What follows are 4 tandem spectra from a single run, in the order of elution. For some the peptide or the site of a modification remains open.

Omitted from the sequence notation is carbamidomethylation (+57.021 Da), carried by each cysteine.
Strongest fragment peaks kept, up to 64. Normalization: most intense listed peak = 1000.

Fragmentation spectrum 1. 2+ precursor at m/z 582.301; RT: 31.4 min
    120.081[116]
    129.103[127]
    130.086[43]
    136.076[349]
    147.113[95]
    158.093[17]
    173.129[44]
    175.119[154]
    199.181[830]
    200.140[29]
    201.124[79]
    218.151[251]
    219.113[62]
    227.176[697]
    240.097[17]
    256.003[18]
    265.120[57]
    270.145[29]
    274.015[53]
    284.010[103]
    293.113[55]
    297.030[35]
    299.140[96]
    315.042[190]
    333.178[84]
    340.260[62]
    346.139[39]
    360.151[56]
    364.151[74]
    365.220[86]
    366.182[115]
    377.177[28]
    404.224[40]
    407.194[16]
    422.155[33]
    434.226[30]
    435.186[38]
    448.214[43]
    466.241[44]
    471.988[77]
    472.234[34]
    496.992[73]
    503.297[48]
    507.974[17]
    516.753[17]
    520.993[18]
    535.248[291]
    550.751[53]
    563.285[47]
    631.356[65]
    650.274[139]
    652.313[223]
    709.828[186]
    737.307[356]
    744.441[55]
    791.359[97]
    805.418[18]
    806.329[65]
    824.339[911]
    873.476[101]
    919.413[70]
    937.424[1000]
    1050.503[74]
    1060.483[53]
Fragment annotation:
mz,ion
175.119,y1 +R
377.177,y3 +SD
448.214,y4 +A
535.248,y5 +S
650.274,y6 +D
737.307,y7 +S
824.339,y8 +S
937.424,y9 +L
1050.503,y10 +L
227.176,b2 +LL
340.260,b3 +L
158.093,y1-NH3
360.151,y3-NH3
806.329,y8-H2O
919.413,y9-H2O
516.753,y10-H2O 2+
199.181,a2
173.129,int. LS-CO
201.124,int. LS
Top hit: LLLSSDSASDR (99%)
Modified residues: none
Intensity explained: 59%
Bonds covered: 9 of 10
Taxon: Homo sapiens
Order taken from the database: S9-D10

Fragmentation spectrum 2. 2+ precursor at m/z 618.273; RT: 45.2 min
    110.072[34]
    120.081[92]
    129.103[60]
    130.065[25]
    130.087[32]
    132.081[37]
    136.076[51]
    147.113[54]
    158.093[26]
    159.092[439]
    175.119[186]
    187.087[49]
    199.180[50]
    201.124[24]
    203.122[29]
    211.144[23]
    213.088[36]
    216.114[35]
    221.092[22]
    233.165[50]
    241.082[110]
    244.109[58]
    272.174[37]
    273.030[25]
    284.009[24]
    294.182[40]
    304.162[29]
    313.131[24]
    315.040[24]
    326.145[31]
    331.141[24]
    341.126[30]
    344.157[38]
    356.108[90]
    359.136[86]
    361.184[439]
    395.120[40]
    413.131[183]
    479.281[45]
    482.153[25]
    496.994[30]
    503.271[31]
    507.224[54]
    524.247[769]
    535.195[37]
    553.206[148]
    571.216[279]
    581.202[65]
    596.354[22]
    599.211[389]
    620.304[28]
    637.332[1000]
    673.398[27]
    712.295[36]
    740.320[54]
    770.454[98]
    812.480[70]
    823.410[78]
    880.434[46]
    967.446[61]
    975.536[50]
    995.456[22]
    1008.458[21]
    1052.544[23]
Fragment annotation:
mz,ion
175.119,y1 +R
304.162,y2 +E
361.184,y3 +G
524.247,y4 +Y
637.332,y5 +L
823.410,y6 +W
880.434,y7 +G
995.456,y8 +D
241.082,b2 +[Gln->pyro-Glu]-QE
356.108,b3 +D
413.131,b4 +G
599.211,b5 +W
712.295,b6 +L
158.093,y1-NH3
344.157,y3-NH3
507.224,y4-NH3
620.304,y5-NH3
395.120,b4-H2O
581.202,b5-H2O
213.088,a2
571.216,a5
216.114,int. GW-CO
221.092,int. YG
244.109,int. GW
359.136,int. DGW
136.076,imm. Y
159.092,imm. W
Top hit: [Gln->pyro-Glu]-QEDGWLYGER (99%)
Modified residues: cyclisation to pyroglutamate on the N-terminus
Intensity explained: 75%
Bonds covered: 8 of 9
Taxon: Homo sapiens
Order taken from the database: Q1-E2

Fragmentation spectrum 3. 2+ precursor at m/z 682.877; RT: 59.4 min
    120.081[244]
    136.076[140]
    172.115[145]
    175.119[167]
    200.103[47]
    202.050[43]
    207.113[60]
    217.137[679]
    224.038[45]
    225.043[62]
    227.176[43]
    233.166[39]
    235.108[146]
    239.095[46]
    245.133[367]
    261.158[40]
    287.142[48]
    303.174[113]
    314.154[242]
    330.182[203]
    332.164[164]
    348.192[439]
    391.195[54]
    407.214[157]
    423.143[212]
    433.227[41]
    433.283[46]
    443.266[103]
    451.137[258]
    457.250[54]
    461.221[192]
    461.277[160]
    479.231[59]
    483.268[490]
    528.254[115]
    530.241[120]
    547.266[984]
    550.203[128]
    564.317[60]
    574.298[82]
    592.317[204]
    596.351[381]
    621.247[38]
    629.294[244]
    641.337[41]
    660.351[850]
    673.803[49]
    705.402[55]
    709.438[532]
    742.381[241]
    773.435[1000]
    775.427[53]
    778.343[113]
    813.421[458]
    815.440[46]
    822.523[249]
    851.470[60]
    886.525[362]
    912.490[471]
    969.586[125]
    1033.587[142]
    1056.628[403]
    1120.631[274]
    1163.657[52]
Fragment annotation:
mz,ion
175.119,y1 +R
303.174,y2 +Q
547.266,y4 +PM[Oxidation]
660.351,y5 +L
773.435,y6 +I
886.525,y7 +L
1033.587,y8 +F
1120.631,y9 +S
245.133,b2 +ML
332.164,b3 +S
479.231,b4 +F
592.317,b5 +L
705.402,b6 +I
483.268,y4-CH4SO
530.241,y4-NH3
596.351,y5-CH4SO
709.438,y6-CH4SO
822.523,y7-CH4SO
969.586,y8-CH4SO
1056.628,y9-CH4SO
314.154,b3-H2O
461.221,b4-H2O
217.137,a2
207.113,int. SF-CO
227.176,int. LI
233.166,int. FL-CO
235.108,int. SF
261.158,int. FL
330.182,int. LSF-H2O
348.192,int. LSF
461.277,int. LSFL
120.081,imm. F
Top hit: MLSFLILPM[Oxidation]QR (80%) / MISFLILPM[Oxidation]QR (20%)

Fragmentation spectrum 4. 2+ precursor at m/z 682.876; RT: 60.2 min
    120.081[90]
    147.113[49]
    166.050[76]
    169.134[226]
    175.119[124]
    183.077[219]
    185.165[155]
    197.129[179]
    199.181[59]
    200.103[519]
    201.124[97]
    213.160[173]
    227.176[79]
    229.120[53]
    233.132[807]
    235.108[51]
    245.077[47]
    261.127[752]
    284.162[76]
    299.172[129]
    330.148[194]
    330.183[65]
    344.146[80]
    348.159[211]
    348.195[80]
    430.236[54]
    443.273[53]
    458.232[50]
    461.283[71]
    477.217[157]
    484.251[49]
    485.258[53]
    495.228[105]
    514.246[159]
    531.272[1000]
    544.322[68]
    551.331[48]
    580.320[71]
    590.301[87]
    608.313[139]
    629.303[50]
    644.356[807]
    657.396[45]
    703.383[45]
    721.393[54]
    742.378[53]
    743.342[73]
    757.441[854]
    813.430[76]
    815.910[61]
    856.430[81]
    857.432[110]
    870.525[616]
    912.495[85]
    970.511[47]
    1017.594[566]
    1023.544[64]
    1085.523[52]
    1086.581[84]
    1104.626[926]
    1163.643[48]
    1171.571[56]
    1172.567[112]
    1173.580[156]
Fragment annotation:
mz,ion
175.119,y1 +R
531.272,y4 +PMQ
644.356,y5 +L
757.441,y6 +I
870.525,y7 +L
1017.594,y8 +F
1104.626,y9 +S
261.127,b2 +M[Oxidation]L
348.159,b3 +S
495.228,b4 +F
608.313,b5 +L
721.393,b6 +I
514.246,y4-NH3
197.129,b2-CH4SO
284.162,b3-CH4SO
330.148,b3-H2O
477.217,b4-H2O
590.301,b5-H2O
657.396,b6-CH4SO
703.383,b6-H2O
233.132,a2
580.320,a5
199.181,int. LI-CO
201.124,int. LS
227.176,int. LI
235.108,int. SF
330.183,int. LSF-H2O
348.195,int. LSF
120.081,imm. F
Top hit: M[Oxidation]LSFLILPMQR (80%) / M[Oxidation]ISFLILPMQR (20%)

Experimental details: The biological material was derived from Homo sapiens. Fragmentation | HCD.